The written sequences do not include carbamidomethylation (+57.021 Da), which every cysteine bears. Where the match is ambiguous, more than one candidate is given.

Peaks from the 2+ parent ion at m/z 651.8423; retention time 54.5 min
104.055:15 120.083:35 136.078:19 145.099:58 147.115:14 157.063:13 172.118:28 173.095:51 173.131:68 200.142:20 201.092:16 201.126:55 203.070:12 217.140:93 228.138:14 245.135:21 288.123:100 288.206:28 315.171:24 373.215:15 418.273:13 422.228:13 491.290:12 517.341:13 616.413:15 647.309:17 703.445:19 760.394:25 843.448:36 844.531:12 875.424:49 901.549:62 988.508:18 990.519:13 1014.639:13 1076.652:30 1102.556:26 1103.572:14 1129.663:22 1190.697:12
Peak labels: 288.21 y2 +LR, 647.31 y5 +EDD, 760.39 y6 +L, 875.42 y7 +D, 988.51 y8 +L, 1102.56 y9 +N, 201.13 b2 +SL, 315.17 b3 +N, 173.13 a2
Top candidate: SLNLDLEDDLR
Posterior probability: 99%
Competing matches: none in contention
Modifications: none
Error: +18.2 ppm
Backbone bonds with an ion: 6 of 10
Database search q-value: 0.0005
Source protein: DNA topoisomerase 1 (topA, A0A1D2KVS2)
Organism: Brochothrix thermosphacta
Specificity: one end was not made by the enzyme
Order not shown by the fragments: S1-L2, E7-D9, L10-R11

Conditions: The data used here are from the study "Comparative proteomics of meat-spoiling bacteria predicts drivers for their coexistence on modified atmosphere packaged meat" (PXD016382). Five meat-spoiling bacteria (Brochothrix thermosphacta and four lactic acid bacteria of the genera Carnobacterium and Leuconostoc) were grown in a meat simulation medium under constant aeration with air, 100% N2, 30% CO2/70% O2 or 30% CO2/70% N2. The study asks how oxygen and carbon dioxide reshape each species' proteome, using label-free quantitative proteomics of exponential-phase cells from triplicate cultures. Sample conditions: material: bacterial cells; medium: meat simulation medium; time: exponential growth phase. Proteins were digested with trypsin. Mass spectrometer Q Exactive HF-X, fragmentation HCD.